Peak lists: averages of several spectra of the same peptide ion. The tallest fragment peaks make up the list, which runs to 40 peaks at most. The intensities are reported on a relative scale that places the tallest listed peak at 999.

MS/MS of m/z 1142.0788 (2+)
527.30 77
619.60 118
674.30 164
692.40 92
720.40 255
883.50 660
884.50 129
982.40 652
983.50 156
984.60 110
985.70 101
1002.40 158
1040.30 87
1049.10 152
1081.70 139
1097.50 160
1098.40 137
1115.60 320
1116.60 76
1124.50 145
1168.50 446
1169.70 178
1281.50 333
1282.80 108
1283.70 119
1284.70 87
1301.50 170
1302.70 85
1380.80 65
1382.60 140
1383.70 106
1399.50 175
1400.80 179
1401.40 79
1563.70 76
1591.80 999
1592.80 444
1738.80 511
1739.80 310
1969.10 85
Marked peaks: 720.40 y7; 883.50 y8; 982.40 y9; 1081.70 y10; 1168.50 y11; 1281.50 y12; 1380.80 y13; 1591.80 y15; 1738.80 y16; 1969.10 y18; 1049.10 y19++; 692.40 b6; 1002.40 b9; 1115.60 b10; 1301.50 b12; 1400.80 b13; 1563.70 b14; 527.30 b5-H2O; 674.30 b6-H2O; 1097.50 b10-H2O; 1283.70 b12-H2O; 1382.60 b13-H2O; 884.50 y8 13C; 983.50 y9 13C; 1098.40 b10-H2O 13C; 1116.60 b10 13C; 1169.70 y11 13C; 1284.70 b12-H2O 13C; 1302.70 b12 13C; 1592.80 y15 13C; 1739.80 y16 13C
Leading candidate: SVQTEFPNVISVVYTGDNVSK (very strong, 99%)
Molecular formula: C101H159N25O35
Explained intensity: 88%
Cleavages seen: 11 of 20
Protein's organism: Schizosaccharomyces pombe
Residues the ladder does not order: S1-V2, T4-E5, P7-N8, T15-K21

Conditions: Source organism: Schizosaccharomyces pombe. Fragmentation mode: CID. Expect fragment mass errors of up to 0.5 m/z.